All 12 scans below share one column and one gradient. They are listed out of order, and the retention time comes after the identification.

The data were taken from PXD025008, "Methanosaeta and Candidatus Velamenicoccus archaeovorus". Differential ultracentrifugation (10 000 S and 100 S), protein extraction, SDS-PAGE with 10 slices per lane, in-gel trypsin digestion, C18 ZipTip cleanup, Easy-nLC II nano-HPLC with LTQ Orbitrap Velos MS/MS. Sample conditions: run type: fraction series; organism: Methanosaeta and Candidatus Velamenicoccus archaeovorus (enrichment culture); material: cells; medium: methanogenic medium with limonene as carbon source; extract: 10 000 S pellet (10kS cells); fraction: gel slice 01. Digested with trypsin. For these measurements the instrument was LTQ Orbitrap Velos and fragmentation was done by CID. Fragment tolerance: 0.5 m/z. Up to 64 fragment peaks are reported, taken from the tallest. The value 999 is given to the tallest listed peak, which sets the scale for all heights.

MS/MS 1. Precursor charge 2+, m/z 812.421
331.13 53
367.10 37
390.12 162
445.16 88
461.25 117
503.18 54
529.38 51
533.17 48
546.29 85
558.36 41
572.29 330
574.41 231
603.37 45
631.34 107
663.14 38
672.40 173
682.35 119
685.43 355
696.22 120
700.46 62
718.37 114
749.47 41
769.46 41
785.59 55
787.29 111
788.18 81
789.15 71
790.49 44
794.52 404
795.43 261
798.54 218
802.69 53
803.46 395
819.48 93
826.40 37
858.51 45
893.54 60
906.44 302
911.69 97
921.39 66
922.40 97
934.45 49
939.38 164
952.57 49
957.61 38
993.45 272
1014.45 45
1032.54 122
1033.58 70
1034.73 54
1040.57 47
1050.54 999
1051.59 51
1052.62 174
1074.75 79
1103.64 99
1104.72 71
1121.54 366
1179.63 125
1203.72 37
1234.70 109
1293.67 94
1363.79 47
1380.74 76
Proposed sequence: IFELAGSSFNINSPK
Estimated probability: 99%
Identified fragments:
  331.13 y3
  390.12 b3
  445.16 y4
  503.18 b4
  546.29 a5
  558.36 y5
  574.41 b5
  603.37 a6
  631.34 b6
  672.40 y6
  682.35 y13++
  700.46 b7-H2O
  718.37 b7
  803.46 parent-H2O++
  819.48 y7
  906.44 y8
  934.45 b9-H2O
  952.57 b9
  993.45 y9
  1032.54 y10-H2O
  1050.54 y10
  1051.59 y10 M+1
  1103.64 y11-H2O
  1104.72 y11-H2O M+1
  1121.54 y11
  1179.63 b11
  1234.70 y12
  1293.67 b12
  1380.74 b13
Recorded at 59.6 min

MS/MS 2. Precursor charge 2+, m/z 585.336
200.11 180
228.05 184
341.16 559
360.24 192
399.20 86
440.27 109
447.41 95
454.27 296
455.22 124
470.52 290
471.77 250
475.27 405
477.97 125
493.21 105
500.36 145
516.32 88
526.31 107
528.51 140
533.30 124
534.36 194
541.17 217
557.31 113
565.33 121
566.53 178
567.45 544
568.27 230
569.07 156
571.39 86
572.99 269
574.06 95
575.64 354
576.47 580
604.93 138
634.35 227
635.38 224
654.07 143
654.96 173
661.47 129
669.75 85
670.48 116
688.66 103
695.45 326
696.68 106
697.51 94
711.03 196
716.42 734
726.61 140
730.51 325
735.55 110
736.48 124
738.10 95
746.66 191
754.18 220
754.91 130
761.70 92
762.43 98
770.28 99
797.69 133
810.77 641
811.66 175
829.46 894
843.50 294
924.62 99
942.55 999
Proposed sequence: GIGVLFQNPPK
Estimated probability: 98%
Identified fragments:
  200.11 a3
  228.05 b3
  341.16 y3
  440.27 b5
  455.22 y4
  471.77 y8++
  500.36 y9++
  576.47 parent-H2O++
  730.51 y6
  829.46 b8
  843.50 y7
  942.55 y8
Recorded at 47.9 min

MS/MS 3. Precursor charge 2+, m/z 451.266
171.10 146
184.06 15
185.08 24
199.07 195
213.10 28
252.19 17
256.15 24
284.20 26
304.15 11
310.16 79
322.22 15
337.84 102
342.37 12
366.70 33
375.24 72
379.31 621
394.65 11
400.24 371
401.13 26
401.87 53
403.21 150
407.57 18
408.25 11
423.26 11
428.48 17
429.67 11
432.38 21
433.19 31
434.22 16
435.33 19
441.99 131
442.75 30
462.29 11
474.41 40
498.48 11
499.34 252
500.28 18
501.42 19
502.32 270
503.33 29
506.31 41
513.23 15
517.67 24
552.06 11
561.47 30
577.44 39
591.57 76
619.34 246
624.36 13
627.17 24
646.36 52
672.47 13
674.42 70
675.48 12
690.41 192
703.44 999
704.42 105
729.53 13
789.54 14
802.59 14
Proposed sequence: VVGFVPAGR
Estimated probability: 99%
Identified fragments:
  171.10 a2
  199.07 b2
  256.15 b3
  375.24 a4
  400.24 y4
  401.13 y4 M+1
  401.87 y8++
  403.21 b4
  474.41 a5
  499.34 y5
  500.28 y5 M+1
  502.32 b5
  503.33 b5 M+1
  646.36 y6
  703.44 y7
  704.42 y7 M+1
Recorded at 31.2 min

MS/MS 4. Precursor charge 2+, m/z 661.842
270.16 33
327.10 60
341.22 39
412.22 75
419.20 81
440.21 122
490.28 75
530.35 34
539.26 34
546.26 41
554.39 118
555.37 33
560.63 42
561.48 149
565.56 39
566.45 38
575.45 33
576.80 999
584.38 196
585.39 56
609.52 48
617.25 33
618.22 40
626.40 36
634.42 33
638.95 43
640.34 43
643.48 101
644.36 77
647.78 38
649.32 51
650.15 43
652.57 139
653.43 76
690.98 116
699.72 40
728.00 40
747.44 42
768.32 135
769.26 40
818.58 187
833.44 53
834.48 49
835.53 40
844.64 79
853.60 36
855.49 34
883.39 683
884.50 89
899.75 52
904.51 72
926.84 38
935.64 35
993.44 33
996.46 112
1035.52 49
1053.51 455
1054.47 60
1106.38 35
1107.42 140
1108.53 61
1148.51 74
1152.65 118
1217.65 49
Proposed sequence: AVVGIDDYAMIR
Estimated probability: 99%
Identified fragments:
  327.10 b4
  412.22 a5
  419.20 y3
  440.21 b5
  490.28 y4
  576.80 y10++
  626.40 y11++
  768.32 y6
  769.26 y6 M+1
  833.44 b8
  883.39 y7
  884.50 y7 M+1
  904.51 b9
  996.46 y8
  1053.51 y9
  1054.47 y9 M+1
  1148.51 b11
  1152.65 y10
Recorded at 53.1 min

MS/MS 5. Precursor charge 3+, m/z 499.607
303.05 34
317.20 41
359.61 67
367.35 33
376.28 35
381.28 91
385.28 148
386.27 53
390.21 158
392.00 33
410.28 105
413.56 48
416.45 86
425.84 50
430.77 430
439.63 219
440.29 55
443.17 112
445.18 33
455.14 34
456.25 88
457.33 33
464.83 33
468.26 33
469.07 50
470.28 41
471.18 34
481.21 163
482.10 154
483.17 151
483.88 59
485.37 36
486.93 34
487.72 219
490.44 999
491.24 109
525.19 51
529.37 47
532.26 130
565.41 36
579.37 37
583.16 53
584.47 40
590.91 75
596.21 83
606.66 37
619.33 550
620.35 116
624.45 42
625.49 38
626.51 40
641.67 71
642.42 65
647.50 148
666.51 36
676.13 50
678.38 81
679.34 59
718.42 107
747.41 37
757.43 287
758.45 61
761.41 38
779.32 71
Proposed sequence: LHQGEITVSSQIGK
Estimated probability: 99%
Identified fragments:
  317.20 y3
  381.28 b7-H2O++
  390.21 b7++
  410.28 y8++
  430.77 b8-H2O++
  439.63 b8++
  445.18 y4
  532.26 y5
  565.41 b5
  619.33 y6
  620.35 y6 M+1
  647.50 b12++
  678.38 b6
  718.42 y7
  779.32 b7
Recorded at 28.1 min

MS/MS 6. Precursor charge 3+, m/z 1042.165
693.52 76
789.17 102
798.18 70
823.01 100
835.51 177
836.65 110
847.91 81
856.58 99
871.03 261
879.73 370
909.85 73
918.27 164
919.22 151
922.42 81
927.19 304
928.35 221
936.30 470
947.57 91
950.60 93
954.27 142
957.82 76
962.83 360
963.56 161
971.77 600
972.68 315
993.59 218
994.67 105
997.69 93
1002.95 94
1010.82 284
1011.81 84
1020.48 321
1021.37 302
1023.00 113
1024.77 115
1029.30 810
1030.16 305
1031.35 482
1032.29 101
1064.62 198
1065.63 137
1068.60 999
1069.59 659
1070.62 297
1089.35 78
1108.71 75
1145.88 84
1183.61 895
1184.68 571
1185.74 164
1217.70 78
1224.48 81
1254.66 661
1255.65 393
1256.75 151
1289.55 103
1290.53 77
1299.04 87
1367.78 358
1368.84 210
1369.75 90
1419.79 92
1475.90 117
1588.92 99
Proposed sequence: TTYKLDIDNPQTM(+15.99)GYLADPDYYLEIR
Estimated probability: 99%
Identified fragments:
  693.52 y5
  789.17 b14-H2O++
  798.18 b14++
  835.51 b7
  836.65 b7 M+1
  856.58 y6
  879.73 b15++
  927.19 b16-H2O++
  936.30 b16++
  950.60 b8
  971.77 b17++
  1029.30 b18++
  1031.35 y17++
  1064.62 b9
  1065.63 b9 M+1
  1068.60 y8
  1069.59 y8 M+1
  1145.88 y19++
  1183.61 y9
  1184.68 y9 M+1
  1254.66 y10
  1255.65 y10 M+1
  1367.78 y11
  1368.84 y11 M+1
  1475.90 b25++
Recorded at 69.4 min

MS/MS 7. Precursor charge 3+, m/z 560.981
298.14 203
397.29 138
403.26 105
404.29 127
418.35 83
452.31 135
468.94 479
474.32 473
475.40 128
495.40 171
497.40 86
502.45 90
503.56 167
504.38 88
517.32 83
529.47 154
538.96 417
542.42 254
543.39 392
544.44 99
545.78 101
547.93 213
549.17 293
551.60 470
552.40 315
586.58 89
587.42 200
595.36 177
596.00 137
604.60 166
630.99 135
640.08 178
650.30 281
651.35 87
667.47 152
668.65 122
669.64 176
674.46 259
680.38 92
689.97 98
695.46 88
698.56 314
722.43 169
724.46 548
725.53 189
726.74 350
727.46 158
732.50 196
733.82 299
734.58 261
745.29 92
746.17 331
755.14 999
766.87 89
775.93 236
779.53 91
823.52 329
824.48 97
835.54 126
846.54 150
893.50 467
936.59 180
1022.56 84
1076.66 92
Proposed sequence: TAIAEHVITASIAQQK
Estimated probability: 99%
Identified fragments:
  403.26 y3
  418.35 b8++
  468.94 b9++
  474.32 y4
  475.40 y4 M+1
  538.96 b11-H2O++
  547.93 b11++
  587.42 y5
  595.36 b12-H2O++ or a6
  604.60 b12++
  640.08 b13++
  674.46 y6
  698.56 y13++
  722.43 b7
  727.46 y7-H2O
  745.29 y7
  755.14 y14++
  835.54 b8
  846.54 y8
  936.59 b9
Recorded at 39.0 min

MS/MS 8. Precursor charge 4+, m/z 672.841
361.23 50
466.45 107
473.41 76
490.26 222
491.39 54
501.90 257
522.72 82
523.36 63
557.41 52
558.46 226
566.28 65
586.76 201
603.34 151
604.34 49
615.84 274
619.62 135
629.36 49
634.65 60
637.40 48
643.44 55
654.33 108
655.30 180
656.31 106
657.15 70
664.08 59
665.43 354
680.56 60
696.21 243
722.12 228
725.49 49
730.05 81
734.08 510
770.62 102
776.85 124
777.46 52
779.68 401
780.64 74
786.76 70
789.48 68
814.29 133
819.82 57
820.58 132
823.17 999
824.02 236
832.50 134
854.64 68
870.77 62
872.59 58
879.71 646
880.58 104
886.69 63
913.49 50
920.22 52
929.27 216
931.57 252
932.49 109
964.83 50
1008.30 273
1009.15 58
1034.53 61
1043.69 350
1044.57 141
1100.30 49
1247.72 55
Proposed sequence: GAGQSATTSAVISDIVDLGRDALEEGR
Estimated probability: 99%
Identified fragments:
  361.23 y3
  466.45 b11++
  490.26 y4
  491.39 y4 M+1
  501.90 y9++
  557.41 b13-H2O++
  558.46 y10++
  566.28 b13++
  586.76 y16+++
  603.34 y5
  604.34 y5 M+1
  615.84 y11++
  665.43 y12++
  680.56 b15++
  722.12 y13++
  730.05 b16++
  770.62 y14-H2O++
  779.68 y14++
  789.48 y7
  823.17 y15++
  832.50 b10
  872.59 b19++
  879.71 y16++
  913.49 b11-H2O
  929.27 y17++
  931.57 b11
  932.49 b11 M+1
  1008.30 y19++ or b21++
  1034.53 b22-H2O++
  1043.69 b22++
Recorded at 75.3 min

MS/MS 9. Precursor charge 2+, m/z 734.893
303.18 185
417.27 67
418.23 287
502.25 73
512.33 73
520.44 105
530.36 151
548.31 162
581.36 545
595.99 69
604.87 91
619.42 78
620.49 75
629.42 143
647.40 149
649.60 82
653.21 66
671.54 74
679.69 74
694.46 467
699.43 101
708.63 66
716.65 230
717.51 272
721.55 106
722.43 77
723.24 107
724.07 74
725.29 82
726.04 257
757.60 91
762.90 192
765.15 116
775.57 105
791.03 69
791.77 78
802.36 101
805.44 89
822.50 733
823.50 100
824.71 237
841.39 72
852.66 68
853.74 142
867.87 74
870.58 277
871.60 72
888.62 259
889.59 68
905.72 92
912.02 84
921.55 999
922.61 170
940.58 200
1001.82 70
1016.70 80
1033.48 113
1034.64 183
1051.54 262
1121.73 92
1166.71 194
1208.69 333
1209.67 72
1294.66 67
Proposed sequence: IFSSIVQLYDQR
Estimated probability: 99%
Identified fragments:
  303.18 y2
  417.27 b4-H2O
  418.23 y3
  520.44 a5
  530.36 b5-H2O
  548.31 b5
  581.36 y4
  595.99 y10-H2O++
  604.87 y10++
  619.42 a6
  629.42 b6-H2O
  647.40 b6
  694.46 y5
  726.04 parent-H2O++
  775.57 b7
  805.44 y6-NH3
  822.50 y6
  823.50 y6 M+1
  870.58 b8-H2O
  888.62 b8
  889.59 b8 M+1
  921.55 y7
  922.61 y7 M+1
  1016.70 y8-H2O
  1034.64 y8
  1051.54 b9
  1121.73 y9
  1166.71 b10
  1208.69 y10
  1209.67 y10 M+1
  1294.66 b11
Recorded at 60.7 min

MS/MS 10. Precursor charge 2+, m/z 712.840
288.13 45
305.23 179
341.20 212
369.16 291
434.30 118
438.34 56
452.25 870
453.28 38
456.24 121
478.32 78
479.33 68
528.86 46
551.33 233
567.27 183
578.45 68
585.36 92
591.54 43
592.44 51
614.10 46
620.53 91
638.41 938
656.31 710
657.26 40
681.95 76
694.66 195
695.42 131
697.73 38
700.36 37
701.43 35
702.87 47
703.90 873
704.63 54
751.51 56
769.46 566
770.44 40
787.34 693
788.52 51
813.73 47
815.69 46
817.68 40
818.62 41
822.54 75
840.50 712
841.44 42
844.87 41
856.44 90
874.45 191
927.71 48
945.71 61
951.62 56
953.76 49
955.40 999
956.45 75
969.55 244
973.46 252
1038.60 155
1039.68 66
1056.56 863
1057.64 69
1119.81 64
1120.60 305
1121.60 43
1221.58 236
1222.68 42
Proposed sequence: (-17.03)-QSAVSEAMSVFTGK
Estimated probability: 99%
Identified fragments:
  288.13 y3-NH3
  305.23 y3
  341.20 a4
  369.16 b4
  434.30 y4-H2O
  438.34 b5-H2O
  452.25 y4
  453.28 y4 M+1
  456.24 b5
  528.86 y10++
  551.33 y5
  567.27 b6-H2O
  578.45 y11++
  585.36 b6
  638.41 y6
  656.31 b7
  657.26 b7 M+1
  703.90 parent-H2O++
  751.51 y7-H2O
  769.46 y7
  787.34 b8
  788.52 b8 M+1
  822.54 y8-H2O
  840.50 y8
  841.44 y8 M+1
  856.44 b9-H2O
  874.45 b9
  955.40 b10-H2O
  969.55 y9
  973.46 b10
  1038.60 y10-H2O
  1039.68 y10-H2O M+1
  1056.56 y10
  1057.64 y10 M+1
  1120.60 b11
  1121.60 b11 M+1
  1221.58 b12
  1222.68 b12 M+1
Recorded at 74.7 min

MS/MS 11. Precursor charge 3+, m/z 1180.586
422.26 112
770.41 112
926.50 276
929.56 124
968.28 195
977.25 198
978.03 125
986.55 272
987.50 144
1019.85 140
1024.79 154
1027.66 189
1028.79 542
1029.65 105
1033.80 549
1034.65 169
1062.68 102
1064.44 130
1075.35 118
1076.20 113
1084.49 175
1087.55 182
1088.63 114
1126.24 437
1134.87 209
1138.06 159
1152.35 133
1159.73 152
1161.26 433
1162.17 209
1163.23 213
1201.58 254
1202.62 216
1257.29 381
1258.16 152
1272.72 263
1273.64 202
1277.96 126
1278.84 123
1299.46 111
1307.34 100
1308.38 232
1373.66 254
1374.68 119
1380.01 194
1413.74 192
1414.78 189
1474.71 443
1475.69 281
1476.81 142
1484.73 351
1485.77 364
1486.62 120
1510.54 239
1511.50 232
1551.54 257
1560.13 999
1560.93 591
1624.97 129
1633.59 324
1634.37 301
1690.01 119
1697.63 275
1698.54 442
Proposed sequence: AGGHSFGGVGVTPAAFAPQATAITTANTGM(+15.99)NFVFQK
Estimated probability: 99%
Identified fragments:
  422.26 y3
  770.41 b9
  926.50 b11
  929.56 y7
  977.25 b22++
  986.55 y8
  987.50 y8 M+1
  1027.66 b12
  1028.79 y19++
  1033.80 b23++
  1064.44 y20++
  1084.49 b24++
  1087.55 y9
  1088.63 y9 M+1
  1134.87 b25++
  1138.06 y21++ or y34+++
  1161.26 b26-H2O++
  1201.58 y10
  1202.62 y10 M+1
  1257.29 y24++
  1272.72 y11
  1273.64 y11 M+1
  1277.96 b28++
  1373.66 y12
  1374.68 y12 M+1
  1380.01 b30++
  1413.74 b16
  1414.78 b16 M+1
  1474.71 y13
  1475.69 y13 M+1
  1484.73 b17
  1485.77 b17 M+1
  1510.54 b32++
  1560.13 b33++
  1633.59 b34++
  1697.63 b35++ or y34-H2O++
Recorded at 64.4 min

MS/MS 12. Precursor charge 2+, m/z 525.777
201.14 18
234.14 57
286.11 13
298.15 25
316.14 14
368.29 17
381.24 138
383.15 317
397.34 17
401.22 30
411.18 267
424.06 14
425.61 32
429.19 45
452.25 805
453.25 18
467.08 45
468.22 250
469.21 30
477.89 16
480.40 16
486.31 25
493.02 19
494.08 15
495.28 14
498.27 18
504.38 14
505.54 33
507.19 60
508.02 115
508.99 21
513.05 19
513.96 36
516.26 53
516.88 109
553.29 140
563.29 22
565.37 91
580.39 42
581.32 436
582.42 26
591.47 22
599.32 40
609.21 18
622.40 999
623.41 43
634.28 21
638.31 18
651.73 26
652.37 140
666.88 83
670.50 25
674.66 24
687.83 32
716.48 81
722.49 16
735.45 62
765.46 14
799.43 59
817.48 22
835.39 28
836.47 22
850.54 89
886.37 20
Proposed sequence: EADIGIAFSK
Estimated probability: 99%
Identified fragments:
  234.14 y2
  298.15 b3-H2O
  381.24 y3
  401.22 a4
  411.18 b4-H2O
  429.19 b4
  452.25 y4
  453.25 y4 M+1
  468.22 b5-H2O
  469.21 b5-H2O M+1
  486.31 b5
  516.88 parent-H2O++
  565.37 y5
  581.32 b6-H2O
  582.42 b6-H2O M+1
  599.32 b6
  622.40 y6
  623.41 y6 M+1
  652.37 b7-H2O
  670.50 b7
  735.45 y7
  799.43 b8-H2O
  817.48 b8
  850.54 y8
Recorded at 43.1 min